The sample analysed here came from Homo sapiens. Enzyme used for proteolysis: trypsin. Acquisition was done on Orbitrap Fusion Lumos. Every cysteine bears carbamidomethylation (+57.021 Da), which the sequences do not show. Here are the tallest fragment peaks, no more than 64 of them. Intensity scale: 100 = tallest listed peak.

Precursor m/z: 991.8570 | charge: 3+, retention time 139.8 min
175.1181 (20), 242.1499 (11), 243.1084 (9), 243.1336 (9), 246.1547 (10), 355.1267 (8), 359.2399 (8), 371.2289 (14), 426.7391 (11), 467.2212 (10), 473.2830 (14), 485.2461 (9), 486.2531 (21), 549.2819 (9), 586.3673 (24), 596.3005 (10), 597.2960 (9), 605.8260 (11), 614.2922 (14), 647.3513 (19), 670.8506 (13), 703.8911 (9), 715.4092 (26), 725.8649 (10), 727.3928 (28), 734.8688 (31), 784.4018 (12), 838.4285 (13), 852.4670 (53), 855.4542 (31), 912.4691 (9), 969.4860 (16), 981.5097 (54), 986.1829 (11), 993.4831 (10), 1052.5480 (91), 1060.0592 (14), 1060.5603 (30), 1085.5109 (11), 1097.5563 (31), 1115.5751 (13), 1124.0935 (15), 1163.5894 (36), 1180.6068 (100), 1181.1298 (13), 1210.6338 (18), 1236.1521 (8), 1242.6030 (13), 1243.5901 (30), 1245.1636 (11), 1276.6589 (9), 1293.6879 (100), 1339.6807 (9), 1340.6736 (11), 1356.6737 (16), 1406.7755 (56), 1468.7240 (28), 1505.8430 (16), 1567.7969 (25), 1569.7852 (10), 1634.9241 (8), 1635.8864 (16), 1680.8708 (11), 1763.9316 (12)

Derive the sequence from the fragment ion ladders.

Precursor (3+) at m/z 991.8570: neutral mass 2972.549 Da.

y fragments, read from the C-terminus, starting with one water and one proton (19.018):
y1 175.1181: +156.1003 = R
y2 246.1547: +71.0366 = A
y3 359.2399: +113.0852 = L/I
y4 473.2830: +114.0431 = N
y5 586.3673: +113.0843 = L/I
y6 715.4092: +129.0419 = E
y7 852.4670: +137.0578 = H
y8 981.5097: +129.0427 = E
y9 1052.5480: +71.0383 = A
y10 1180.6068: +128.0588 = Q
y11 1293.6879: +113.0811 = L/I
y12 1406.7755: +113.0876 = L/I
y13 1505.8430: +99.0675 = V
y15 1763.9316: +258.0886 = perhaps E + E
Final y -> MH+: 1209.62 = a gap (residues unknown)

For the b series, read from the N-terminus and start from a proton (1.007):
b(n) 371.2289: +370.2216 = a gap (residues unknown)
b(n) 486.2531: +115.0242 = D
b(n) 727.3928: +241.1397 = a mass that would fit L/I + Q
b(n) 855.4542: +128.0614 = Q
b(n) 912.4691: +57.0149 = G
b(n) 1097.5563: +185.0872 = a mass that would fit A + N, or G + Q
b(n) 1210.6338: +113.0775 = L/I
b(n) 1339.6807: +129.0469 = E
b(n) 1468.7240: +129.0433 = E
b(n) 1567.7969: +99.0729 = V
b(n) 1680.8708: +113.0739 = L/I

These singly charged ions give only part of the sequence: {370.2216}D{241.1397}QG{185.0872}LEEVLLQAEHELNLAR. Read L as L or I.

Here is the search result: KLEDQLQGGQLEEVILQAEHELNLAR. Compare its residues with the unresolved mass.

370.2216 Da is KLE, whose residues add up to 370.222.
241.1397 Da is QL, whose residues add up to 241.143.
185.0872 Da is GQ, whose residues add up to 185.080.
The peptide's calculated mass is 2972.557 Da.

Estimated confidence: 99%
Ion assignments:
- 175.12: y1
- 246.15: y2
- 359.24: y3
- 473.28: y4
- 586.37: y5
- 715.41: y6
- 852.47: y7
- 426.74: y7++
- 981.51: y8
- 1052.55: y9
- 1180.61: y10
- 1293.69: y11
- 647.35: y11++
- 1406.78: y12
- 703.89: y12++
- 1505.84: y13
- 1763.93: y15
- 1060.06: y19++
- 1124.09: y20++
- 371.23: b3
- 486.25: b4
- 727.39: b6
- 855.45: b7
- 912.47: b8
- 1097.56: b10
- 549.28: b10++
- 1210.63: b11
- 605.83: b11++
- 1339.68: b12
- 1468.72: b13
- 734.87: b13++
- 1567.80: b14
- 784.40: b14++
- 1680.87: b15
- 1163.59: y10-NH3
- 1276.66: y11-NH3
- 1115.58: y20-NH3++
- 1236.15: y22-NH3++
- 596.30: b5-H2O
- 838.43: b7-NH3
- 725.86: b13-H2O++
- 986.18: p-NH3+++
- 242.15: int(QL)
- 243.11: int(QGG)
- 243.13: int(LE)
- 1060.56: y19++ iso1
- 1340.67: b12 iso1